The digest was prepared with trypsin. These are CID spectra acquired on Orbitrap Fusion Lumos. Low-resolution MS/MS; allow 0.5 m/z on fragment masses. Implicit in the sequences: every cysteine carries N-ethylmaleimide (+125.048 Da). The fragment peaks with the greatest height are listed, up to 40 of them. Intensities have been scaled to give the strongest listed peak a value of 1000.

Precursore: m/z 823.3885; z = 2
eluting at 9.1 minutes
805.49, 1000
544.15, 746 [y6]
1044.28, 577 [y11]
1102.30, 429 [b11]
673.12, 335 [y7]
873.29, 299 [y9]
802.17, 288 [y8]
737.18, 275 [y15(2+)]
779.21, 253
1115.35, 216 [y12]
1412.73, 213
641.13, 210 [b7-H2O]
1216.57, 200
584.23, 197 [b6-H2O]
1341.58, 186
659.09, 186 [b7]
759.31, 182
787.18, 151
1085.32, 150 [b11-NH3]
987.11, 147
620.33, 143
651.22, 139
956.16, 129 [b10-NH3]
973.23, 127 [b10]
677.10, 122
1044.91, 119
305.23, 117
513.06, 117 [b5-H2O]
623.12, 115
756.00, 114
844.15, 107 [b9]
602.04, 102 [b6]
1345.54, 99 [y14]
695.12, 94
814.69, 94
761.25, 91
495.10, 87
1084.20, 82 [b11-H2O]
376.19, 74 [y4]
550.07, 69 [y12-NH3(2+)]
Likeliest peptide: TAQETAGNAEEPAAASK (prob. 99%)
Modifications: none
Mass error: +2.0 ppm
Explained intensity: 57%